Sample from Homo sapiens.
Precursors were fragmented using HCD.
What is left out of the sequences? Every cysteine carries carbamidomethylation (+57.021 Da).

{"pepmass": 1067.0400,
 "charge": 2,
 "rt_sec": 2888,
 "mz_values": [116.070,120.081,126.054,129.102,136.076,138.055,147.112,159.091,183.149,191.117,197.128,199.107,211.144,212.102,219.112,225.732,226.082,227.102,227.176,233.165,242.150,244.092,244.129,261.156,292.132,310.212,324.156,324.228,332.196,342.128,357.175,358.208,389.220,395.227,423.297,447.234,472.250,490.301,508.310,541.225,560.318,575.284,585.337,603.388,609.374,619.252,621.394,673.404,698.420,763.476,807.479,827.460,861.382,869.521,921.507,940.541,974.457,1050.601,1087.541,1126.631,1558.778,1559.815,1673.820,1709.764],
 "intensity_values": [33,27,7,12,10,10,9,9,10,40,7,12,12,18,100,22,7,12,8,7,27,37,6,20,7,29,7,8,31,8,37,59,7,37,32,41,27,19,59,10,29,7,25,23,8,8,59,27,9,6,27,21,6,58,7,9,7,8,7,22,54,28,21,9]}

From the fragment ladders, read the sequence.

Precursor (2+) at m/z 1067.0400: neutral mass 2132.065 Da.

y series, read from the C-terminus, beginning at water plus a proton (19.018):
y1 147.112: +128.094 = K
y2 261.156: +114.044 = N
y3 358.208: +97.052 = P
y4 472.250: +114.042 = N
y5 585.337: +113.087 = L/I
y6 698.420: +113.083 = L/I
y7 827.460: +129.040 = E
y8 940.541: +113.081 = L/I
y9 1126.631: +186.090 = W
y? 1558.778: +432.147 = an unread stretch
y? 1673.820: +115.042 = D
Mass difference, last y ion to MH+: 459.25 = an unread stretch

Here is the b series, read from the N-terminus and starting from a proton (1.007):
b2 219.112: +218.105 = a gap that may be A + F (this step gives no order)
b3 332.196: +113.084 = L/I
b5 575.284: +243.088 = a gap that may be D + Q, or E + N, or G + W (this step gives no order)

Joining the ladders at b 332.196 and y 1673.820: 128.06 = Q

Combined: <gap 218.105>LQD<gap 432.147>WLELLNPNK. These steps give only the mass of each gap. L is written for L/I.

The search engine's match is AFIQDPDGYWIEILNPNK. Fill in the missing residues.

AF accounts for the 218.105 gap (calc. 218.106).
PDGY accounts for the 432.147 gap (calc. 432.164).
Total: 2132.058 Da calculated, 2132.065 Da from the precursor.

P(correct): 99%
Identified fragments:
ion	m/z
immonium F	120.08
y1-H2O	129.10
immonium Y	136.08
y1	147.11
immonium W	159.09
a2	191.12
b2	219.11
y2-NH3	244.13
y2	261.16
b3	332.20
int(IQD)	357.18
y3	358.21
int(FIQ)	389.22
y4	472.25
b5	575.28
y5	585.34
int(PDGYW)	619.25
y6	698.42
y7	827.46
y8	940.54
y9	1126.63
y13	1558.78
y14	1673.82